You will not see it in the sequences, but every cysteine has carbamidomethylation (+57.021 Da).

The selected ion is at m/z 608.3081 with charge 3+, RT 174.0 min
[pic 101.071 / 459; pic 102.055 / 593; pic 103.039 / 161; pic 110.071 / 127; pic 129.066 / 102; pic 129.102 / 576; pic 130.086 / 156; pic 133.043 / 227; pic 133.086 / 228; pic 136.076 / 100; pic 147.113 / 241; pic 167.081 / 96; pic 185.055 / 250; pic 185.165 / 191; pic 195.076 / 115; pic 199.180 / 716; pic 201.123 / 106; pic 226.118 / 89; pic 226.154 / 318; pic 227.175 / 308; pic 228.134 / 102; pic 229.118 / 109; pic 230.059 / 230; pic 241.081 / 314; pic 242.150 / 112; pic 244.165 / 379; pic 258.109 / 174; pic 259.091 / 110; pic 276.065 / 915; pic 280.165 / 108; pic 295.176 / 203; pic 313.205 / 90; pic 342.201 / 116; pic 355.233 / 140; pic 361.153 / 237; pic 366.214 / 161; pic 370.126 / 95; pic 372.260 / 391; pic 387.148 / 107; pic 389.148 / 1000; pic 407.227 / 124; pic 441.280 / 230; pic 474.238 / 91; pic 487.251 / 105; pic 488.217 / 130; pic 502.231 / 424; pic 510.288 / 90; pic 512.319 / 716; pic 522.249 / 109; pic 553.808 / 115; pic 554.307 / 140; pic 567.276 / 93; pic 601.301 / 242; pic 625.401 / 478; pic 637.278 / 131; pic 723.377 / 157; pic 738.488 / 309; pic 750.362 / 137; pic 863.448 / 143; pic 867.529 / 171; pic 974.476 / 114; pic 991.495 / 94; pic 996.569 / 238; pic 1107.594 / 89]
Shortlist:
#1 CDILVQEELLAS(+79.97)PKK - 98%
Mods: phosphorylation on S12
Protein's organism: Homo sapiens
Measured neutral mass: 1821.902 Da
Stretches of unproven order: C1-D2, Q6-L9, L10-S12, P13-K14
Interpreted peaks:
389.15,b3
276.07,b2
512.32,y5-H3PO4
199.18,internal-IL-CO
102.06,imm. E
129.10,y1-H2O
625.40,y6-H3PO4
101.07,imm. Q
502.23,b4
372.26,y3
226.15,internal-PK
241.08,internal-EE-H2O
738.49,y7-H3PO4
227.18,internal-IL
601.30,b5
147.11,y1
996.57,y9-H3PO4
361.15,a3
441.28,y4-H3PO4
133.04,a1
258.11,internal-QE
867.53,y8-H3PO4
723.38,y6
130.09,y1-NH3
355.23,y3-NH3
342.20,internal-DIL
259.09,internal-EE
229.12,internal-DI
387.15,internal-QEE
201.12,internal-DI-CO
228.13,internal-VQ
474.24,a4
313.21,y6-H3PO4 2+

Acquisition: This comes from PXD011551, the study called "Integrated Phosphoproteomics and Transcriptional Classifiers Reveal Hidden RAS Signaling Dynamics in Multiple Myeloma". Sample from Homo sapiens. The sample: health: multiple myeloma; strain: AMO-1; extract: phosphopeptide enrichment (Fe3+-IMAC). Enzyme used for proteolysis: trypsin. Which instrument and fragmentation? Q Exactive Plus and HCD.